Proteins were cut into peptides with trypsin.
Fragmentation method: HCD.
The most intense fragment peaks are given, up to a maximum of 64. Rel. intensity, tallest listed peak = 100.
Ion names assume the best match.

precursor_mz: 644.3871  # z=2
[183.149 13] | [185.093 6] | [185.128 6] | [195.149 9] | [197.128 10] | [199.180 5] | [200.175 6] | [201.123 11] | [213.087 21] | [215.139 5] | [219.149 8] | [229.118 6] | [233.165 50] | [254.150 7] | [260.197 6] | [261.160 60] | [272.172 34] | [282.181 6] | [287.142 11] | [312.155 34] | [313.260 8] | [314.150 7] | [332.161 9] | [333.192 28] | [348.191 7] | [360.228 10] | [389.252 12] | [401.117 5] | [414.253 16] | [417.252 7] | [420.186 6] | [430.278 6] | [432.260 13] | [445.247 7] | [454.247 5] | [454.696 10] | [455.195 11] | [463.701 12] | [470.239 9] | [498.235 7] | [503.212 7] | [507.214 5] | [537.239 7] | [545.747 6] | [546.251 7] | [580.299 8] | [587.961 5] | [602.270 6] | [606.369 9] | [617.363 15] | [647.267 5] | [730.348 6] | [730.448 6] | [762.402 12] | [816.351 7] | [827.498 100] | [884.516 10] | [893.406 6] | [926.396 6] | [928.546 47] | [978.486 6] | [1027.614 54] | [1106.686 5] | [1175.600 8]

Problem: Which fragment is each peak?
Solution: y3 = 389.252 | y5 = 617.363 | y6 = 730.448 | y7 = 827.498 | y7(2+) = 414.253 | y8 = 928.546 | y9 = 1027.614 | b2 = 261.160 | b3 = 360.228 | a2 = 233.165 | int. TI-H2O = 197.128 | int. VT = 201.123 | int. TI = 215.139 | int. LD = 229.118 | int. FVT = 348.191 | int. FVTP = 445.247

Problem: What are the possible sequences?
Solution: IFVTPILDTIR (confidence 0.99)